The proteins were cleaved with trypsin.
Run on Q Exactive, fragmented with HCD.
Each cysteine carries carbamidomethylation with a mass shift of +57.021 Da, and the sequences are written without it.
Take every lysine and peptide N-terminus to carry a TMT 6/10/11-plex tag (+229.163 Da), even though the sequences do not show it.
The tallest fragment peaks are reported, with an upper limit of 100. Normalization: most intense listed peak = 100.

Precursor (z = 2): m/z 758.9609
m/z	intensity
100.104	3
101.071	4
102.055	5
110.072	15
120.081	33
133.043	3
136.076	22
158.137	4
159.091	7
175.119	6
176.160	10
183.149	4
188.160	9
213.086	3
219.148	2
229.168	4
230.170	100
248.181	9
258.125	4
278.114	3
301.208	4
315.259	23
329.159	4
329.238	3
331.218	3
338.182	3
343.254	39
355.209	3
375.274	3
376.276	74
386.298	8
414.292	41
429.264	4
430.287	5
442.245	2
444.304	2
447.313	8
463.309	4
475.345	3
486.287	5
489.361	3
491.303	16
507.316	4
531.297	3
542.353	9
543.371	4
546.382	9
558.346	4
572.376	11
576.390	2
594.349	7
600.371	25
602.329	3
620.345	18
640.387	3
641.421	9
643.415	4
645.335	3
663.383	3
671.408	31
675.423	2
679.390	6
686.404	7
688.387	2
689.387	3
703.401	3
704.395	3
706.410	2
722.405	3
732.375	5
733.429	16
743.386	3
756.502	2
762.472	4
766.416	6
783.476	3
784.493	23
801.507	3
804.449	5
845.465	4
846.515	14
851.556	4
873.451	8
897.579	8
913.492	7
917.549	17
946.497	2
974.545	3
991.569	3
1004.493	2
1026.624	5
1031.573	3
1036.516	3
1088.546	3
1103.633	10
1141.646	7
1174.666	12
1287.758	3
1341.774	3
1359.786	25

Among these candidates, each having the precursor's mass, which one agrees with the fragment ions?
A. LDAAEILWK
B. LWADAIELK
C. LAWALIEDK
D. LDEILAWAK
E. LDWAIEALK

C, sequence LAWALIEDK.

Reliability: 0.99
Annotated peaks:
  376.276 y1
  491.303 y2
  620.345 y3
  733.429 y4
  846.515 y5
  917.549 y6
  1103.633 y7
  1174.666 y8
  343.254 b1
  414.292 b2
  600.371 b3
  671.408 b4
  784.493 b5
  897.579 b6
  1026.624 b7
  1141.646 b8
  602.329 y3-H2O
  315.259 a1
  386.298 a2
  572.376 a3
  643.415 a4
  756.502 a5
  258.125 internal AW
  329.159 internal AWA
  442.245 internal AWAL
  102.055 imm. E
  159.091 imm. W
  230.170 whole tag